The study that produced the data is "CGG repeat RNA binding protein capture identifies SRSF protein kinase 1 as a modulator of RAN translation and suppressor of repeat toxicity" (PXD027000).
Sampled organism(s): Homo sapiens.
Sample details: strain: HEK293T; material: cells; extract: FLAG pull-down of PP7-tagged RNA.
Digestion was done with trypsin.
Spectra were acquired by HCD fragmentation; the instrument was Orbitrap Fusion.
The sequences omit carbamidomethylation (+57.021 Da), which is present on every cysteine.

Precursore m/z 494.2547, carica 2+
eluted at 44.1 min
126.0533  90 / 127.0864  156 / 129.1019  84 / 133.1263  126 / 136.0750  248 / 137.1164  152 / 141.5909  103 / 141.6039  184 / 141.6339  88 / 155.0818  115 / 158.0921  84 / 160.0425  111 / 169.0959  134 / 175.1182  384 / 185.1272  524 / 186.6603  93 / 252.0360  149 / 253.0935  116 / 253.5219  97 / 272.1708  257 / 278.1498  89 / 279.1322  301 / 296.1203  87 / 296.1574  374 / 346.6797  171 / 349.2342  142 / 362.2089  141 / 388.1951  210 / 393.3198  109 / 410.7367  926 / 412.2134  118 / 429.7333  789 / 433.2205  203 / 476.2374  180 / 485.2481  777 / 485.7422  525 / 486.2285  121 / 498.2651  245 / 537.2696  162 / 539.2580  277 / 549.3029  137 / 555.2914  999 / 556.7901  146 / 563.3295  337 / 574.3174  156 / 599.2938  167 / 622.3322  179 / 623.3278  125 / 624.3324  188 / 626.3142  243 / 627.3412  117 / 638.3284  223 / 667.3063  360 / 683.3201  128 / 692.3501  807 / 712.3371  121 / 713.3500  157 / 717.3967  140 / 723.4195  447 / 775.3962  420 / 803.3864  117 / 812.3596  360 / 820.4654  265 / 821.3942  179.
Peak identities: 185.1272 -> y1; 278.1498 -> y4^2; 279.1322 -> b2-NH3; 296.1574 -> b2; 346.6797 -> y5^2; 429.7333 -> y6^2; 433.2205 -> b3; 485.2481 -> prec-H2O^2; 485.7422 -> prec-NH3^2; 555.2914 -> y4; 599.2938 -> b5-H2O; 692.3501 -> y5; 803.3864 -> b6
Sequence: ER(+10)HPSWR(+10)
Chance of being right: 0.95
Could also be: none close
Theoretical neutral mass: 986.4949 Da | Mass error: -0.1 ppm | Intensity explained: 37% | Bond coverage: 4 of 6 | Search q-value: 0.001 | Protein match: Eukaryotic translation initiation factor 4B (EIF4B, P23588) | Position in protein: 402-408 | Neutral mass: 986.495 Da | Order taken from the database: P4-W6